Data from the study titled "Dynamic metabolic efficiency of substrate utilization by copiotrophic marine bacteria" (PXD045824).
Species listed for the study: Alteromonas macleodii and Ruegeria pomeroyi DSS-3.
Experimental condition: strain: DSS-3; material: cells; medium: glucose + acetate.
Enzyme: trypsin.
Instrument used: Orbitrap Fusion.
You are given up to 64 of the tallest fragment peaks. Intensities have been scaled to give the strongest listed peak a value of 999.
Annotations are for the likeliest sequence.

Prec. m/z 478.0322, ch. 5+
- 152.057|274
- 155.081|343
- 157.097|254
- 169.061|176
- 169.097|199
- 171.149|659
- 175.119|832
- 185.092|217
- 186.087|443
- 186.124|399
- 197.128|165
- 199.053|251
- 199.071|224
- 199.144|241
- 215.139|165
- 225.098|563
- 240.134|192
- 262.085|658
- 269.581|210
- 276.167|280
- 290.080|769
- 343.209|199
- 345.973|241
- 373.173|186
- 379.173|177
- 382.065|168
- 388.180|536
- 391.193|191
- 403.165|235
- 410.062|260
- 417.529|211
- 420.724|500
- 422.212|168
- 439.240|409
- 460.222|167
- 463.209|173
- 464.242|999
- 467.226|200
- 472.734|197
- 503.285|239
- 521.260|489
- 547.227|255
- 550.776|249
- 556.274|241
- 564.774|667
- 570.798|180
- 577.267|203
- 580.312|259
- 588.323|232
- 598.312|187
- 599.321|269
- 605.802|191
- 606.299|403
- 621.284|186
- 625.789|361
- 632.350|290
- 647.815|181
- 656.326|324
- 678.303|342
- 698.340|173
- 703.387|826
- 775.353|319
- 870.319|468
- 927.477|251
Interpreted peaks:
175.12  y1 +R
276.17  y2 +T
632.35  y5 +NNK
703.39  y6 +A
420.72  y7^2+ +H
927.48  y8 +S
464.24  y8^2+
570.80  y10^2+ +NV
656.33  y12^2+ +GN
290.08  b2 +C[Carbamidomethyl]E
403.17  b3 +L
647.82  y12-NH3^2+
698.34  y13-NH3^2+
262.09  a2
Candidate: C[Carbamidomethyl]ELTGKGPMTGNNVSHANNKTR
Estimated confidence: 0.99
Modified residues: carbamidomethylation on C1; Molecular formula: C95H160N34O34S2; Monoisotopic mass: 2385.1278 Da; Precursor error: -1.3 ppm; Share of listed intensity explained: 32%; Protein: Large ribosomal subunit protein bL28 (rpmB, Q5LUS9); Species: Ruegeria pomeroyi; Order not shown by the fragments: C1-E2, T4-T10, G11-N12, N13-V14, N18-K20